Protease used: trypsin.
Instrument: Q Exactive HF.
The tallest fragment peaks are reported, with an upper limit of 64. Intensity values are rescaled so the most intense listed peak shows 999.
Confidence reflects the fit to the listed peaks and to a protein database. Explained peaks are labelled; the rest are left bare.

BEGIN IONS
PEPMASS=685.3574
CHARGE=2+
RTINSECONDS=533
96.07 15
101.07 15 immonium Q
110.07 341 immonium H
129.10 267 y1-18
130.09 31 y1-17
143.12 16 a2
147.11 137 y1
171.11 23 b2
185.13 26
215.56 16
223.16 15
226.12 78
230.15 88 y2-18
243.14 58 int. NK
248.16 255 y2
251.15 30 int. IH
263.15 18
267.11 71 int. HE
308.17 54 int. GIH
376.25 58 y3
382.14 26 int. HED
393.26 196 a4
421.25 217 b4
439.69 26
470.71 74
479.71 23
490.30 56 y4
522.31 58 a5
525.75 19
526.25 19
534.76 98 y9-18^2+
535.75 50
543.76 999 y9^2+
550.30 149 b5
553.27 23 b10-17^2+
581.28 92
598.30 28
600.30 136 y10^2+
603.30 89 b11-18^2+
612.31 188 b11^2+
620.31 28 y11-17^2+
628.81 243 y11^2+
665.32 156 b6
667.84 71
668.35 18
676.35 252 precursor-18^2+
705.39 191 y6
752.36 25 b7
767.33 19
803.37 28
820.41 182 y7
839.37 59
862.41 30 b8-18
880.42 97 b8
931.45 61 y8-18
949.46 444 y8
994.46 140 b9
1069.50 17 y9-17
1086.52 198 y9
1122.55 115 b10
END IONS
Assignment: LGIHEDSQNKTK 99%
Mass error: +0.4 ppm
Share of listed intensity explained: 89%
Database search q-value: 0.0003
Stretches of unproven order: none